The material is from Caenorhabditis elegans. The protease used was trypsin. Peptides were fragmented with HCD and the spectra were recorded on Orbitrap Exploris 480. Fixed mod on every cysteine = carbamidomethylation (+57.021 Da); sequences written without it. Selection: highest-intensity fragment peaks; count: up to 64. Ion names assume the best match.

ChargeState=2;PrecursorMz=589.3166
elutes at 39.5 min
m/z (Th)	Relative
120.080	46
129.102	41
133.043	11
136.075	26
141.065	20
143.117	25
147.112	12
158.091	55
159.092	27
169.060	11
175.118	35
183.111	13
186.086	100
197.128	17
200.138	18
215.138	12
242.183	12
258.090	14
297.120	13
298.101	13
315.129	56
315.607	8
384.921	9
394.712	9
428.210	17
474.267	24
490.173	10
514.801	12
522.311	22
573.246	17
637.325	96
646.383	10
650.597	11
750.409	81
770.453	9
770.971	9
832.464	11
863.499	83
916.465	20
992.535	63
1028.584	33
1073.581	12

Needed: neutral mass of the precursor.
1176.619 Da, obtained as 2 × (m/z − 1.00728).

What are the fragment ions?
175.118 = y1 +R; 474.267 = y4 +AVE; 637.325 = y5 +Y; 750.409 = y6 +L; 863.499 = y7 +L; 992.535 = y8 +E; 186.086 = b2 +NA; 315.129 = b3 +E; 428.210 = b4 +L; 169.060 = b2-NH3; 297.120 = b3-H2O; 298.101 = b3-NH3; 158.091 = a2; 136.075 = imm Y

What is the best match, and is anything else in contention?
NAELLYAVER
ID confidence: 0.99

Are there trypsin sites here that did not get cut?
No missed cleavages.

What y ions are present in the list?
y1, y4, y5, y6, y7 and y8.